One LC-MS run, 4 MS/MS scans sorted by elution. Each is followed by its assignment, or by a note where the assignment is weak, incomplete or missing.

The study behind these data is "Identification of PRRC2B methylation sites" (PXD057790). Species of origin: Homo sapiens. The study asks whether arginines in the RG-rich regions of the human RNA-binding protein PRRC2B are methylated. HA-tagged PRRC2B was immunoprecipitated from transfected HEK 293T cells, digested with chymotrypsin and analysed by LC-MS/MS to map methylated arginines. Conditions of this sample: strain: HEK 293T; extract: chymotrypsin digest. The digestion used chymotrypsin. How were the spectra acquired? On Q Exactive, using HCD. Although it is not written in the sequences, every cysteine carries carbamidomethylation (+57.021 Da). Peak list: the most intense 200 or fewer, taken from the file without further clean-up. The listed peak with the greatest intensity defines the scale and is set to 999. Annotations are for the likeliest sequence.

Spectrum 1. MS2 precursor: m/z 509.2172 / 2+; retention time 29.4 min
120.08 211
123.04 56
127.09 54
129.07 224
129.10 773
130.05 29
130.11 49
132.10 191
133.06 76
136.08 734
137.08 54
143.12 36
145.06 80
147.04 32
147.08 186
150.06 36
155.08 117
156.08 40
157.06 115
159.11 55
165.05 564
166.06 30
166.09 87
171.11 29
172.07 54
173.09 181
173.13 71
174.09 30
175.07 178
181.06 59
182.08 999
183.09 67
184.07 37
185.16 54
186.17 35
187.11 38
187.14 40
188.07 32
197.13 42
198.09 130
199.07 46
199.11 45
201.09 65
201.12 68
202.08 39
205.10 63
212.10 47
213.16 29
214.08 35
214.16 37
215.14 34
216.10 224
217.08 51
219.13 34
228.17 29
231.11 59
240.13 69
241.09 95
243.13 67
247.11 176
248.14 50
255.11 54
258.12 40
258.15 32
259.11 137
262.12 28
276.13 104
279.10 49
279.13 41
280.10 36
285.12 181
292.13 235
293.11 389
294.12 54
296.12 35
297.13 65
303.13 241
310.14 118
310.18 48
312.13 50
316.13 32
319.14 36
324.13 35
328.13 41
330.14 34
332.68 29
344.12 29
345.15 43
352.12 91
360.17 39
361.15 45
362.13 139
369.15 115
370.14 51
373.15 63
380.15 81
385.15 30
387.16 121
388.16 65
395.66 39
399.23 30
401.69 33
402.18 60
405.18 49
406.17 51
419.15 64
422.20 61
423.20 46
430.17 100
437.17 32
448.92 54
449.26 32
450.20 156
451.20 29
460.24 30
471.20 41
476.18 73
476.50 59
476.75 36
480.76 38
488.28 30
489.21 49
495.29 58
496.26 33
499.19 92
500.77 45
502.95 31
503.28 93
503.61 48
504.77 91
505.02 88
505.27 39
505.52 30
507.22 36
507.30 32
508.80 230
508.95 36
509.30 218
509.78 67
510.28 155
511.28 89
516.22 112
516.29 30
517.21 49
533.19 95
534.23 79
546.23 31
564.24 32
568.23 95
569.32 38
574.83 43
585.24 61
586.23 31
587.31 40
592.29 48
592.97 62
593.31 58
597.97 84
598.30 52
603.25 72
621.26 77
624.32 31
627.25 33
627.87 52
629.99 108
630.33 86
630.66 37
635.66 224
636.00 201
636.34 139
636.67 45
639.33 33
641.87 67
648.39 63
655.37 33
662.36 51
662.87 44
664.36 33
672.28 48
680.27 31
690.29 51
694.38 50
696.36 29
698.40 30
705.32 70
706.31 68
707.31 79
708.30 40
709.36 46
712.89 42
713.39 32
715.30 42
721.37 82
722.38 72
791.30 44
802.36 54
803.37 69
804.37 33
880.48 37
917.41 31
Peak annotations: y1 at 182.08, y2 at 310.14, y6 at 568.23, y7 at 715.30, b2 at 175.07, b3 at 303.13, b4 at 450.20, b5 at 507.22, b6 at 564.24, b7 at 621.26, y2-H2O at 292.13, y2-NH3 at 293.11, y3-NH3 at 380.15, y4-NH3 at 437.17, b2-H2O at 157.06, b3-H2O at 285.12, b5-H2O at 489.21, b6-H2O at 546.23, b7-H2O at 603.25, b8-H2O at 690.29, a2 at 147.08, a4 at 422.20, internal GGG at 172.07, internal GGS-H2O at 184.07, internal GGS at 202.08, internal GGGS at 259.11, internal FGG at 262.12, internal FGGG at 319.14, internal GGSQ at 330.14, immonium F at 120.08, immonium Y at 136.08, immonium Y isotope at 137.08, y1 isotope at 183.09, y2-NH3 isotope at 294.12, b4 isotope at 451.20
Likeliest peptide: SSQFGGGSQY - 0.98

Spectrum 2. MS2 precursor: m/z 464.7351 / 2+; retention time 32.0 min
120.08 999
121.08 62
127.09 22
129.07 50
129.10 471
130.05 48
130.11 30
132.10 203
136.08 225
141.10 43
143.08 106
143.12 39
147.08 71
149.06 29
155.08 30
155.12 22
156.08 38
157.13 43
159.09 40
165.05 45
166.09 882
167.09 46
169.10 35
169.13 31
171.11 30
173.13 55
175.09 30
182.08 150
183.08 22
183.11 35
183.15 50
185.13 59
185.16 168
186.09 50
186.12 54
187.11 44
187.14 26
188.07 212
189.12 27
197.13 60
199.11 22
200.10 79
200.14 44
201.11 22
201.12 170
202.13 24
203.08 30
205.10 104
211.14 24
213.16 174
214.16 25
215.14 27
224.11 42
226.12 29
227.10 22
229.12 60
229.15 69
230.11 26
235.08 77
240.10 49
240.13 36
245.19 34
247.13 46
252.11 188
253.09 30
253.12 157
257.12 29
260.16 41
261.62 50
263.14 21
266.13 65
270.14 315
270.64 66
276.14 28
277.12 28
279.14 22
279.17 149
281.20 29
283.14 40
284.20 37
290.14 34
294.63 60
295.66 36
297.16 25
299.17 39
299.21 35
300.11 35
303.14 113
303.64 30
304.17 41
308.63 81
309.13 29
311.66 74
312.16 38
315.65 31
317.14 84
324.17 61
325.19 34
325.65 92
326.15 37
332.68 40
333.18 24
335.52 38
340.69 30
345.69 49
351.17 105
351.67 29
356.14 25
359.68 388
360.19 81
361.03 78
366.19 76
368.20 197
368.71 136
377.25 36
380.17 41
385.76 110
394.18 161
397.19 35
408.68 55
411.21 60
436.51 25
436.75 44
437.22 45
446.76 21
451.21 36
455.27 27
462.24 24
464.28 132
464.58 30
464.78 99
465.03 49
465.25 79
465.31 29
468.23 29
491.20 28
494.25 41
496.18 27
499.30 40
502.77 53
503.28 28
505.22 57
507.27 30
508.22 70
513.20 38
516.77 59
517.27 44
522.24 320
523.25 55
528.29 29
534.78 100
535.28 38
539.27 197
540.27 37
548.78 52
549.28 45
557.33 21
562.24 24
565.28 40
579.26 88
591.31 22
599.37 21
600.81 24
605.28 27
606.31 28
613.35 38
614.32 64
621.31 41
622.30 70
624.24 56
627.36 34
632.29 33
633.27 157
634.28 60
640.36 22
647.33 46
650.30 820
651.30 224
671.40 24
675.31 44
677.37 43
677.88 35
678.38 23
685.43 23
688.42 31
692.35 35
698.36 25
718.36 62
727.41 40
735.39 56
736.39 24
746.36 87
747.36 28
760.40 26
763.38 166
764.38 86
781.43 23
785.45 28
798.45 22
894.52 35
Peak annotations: y1 at 166.09, y2 at 279.17, b2 at 143.08, b3 at 257.12, b4 at 394.18, b5 at 522.24, b5++ at 261.62, b6 at 650.30, b6++ at 325.65, b7 at 763.38, y4-H2O at 517.27, b3-NH3 at 240.10, b5-NH3 at 505.22, b6-H2O at 632.29, b6-NH3 at 633.27, b6-NH3++ at 317.14, b7-NH3 at 746.36, a4 at 366.19, a6 at 622.30, a7 at 735.39, internal NHQ at 380.17, internal ANHQ at 451.21, internal HQQL at 507.27, immonium F at 120.08, immonium F isotope at 121.08, y1 isotope at 167.09, b6++ isotope at 326.15, b5 isotope at 523.25, b6-NH3 isotope at 634.28, b6 isotope at 651.30, a7 isotope at 736.39, b7-NH3 isotope at 747.36, b7 isotope at 764.38
Likeliest peptide: AANHQQLF - 0.80

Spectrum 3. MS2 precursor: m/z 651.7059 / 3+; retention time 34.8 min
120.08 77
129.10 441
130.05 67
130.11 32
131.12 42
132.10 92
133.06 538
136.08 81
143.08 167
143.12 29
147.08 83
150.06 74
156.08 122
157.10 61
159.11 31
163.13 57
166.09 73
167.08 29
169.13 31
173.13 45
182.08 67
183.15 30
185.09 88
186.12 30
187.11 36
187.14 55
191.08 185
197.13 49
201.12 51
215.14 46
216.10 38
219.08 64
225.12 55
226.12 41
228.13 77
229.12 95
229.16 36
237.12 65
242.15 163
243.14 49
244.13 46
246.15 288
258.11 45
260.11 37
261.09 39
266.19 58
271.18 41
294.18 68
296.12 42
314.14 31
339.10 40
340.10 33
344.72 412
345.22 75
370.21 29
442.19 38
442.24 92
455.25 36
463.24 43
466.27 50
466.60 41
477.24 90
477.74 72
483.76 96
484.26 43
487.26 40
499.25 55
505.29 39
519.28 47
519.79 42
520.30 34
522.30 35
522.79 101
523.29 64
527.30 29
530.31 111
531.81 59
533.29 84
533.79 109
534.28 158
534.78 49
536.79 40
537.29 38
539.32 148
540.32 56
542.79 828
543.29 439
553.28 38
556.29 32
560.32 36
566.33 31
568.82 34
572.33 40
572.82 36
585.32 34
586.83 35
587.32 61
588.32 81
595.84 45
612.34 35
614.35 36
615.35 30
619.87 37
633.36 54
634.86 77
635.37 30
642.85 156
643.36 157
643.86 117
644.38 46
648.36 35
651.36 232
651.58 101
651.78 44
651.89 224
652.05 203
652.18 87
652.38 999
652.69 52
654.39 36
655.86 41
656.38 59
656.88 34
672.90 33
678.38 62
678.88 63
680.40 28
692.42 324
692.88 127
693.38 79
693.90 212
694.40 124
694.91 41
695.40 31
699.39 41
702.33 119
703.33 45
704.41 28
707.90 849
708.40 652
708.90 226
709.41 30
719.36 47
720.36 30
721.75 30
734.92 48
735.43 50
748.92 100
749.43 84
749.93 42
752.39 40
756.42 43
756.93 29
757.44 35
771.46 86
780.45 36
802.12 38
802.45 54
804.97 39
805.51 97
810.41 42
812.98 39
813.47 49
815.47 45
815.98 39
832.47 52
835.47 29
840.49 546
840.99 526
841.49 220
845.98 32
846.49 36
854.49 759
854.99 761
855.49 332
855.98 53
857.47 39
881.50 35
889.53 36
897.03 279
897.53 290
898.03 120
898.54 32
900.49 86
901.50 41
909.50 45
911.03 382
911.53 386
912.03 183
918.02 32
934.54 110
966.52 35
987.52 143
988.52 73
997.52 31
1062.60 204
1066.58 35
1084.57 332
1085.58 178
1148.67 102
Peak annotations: none made
Likeliest peptide: no confident match

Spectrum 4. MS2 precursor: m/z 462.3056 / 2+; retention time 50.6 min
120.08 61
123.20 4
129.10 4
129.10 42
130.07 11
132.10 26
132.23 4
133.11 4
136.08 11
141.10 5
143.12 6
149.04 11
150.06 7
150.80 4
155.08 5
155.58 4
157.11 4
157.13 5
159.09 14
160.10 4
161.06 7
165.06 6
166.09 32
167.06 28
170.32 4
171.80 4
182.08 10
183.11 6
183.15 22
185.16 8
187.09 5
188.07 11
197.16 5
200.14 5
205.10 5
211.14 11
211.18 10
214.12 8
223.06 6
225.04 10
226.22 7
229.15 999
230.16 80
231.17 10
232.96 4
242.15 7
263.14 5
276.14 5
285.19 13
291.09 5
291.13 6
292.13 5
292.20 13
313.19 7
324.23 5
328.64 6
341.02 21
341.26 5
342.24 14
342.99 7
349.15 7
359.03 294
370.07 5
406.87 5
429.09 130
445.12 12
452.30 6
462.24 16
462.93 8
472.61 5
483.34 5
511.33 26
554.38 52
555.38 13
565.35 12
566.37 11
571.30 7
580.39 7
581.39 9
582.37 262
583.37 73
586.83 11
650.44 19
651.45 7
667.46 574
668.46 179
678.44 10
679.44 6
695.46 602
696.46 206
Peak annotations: y1 at 132.10, y2 at 229.15, y3 at 342.24, b5 at 511.33, b6 at 582.37, b7 at 695.46, y2-H2O at 211.14, y3-H2O at 324.23, b6-NH3 at 565.35, b7-NH3 at 678.44, a5 at 483.34, a6 at 554.38, a7 at 667.46, internal LGA at 242.15, internal LGAA at 313.19, y1 isotope at 133.11, y2 isotope at 230.16, a6 isotope at 555.38, b6 isotope at 583.37, a7 isotope at 668.46, b7-NH3 isotope at 679.44, b7 isotope at 696.46
Likeliest peptide: RLLGAALPL - 0.90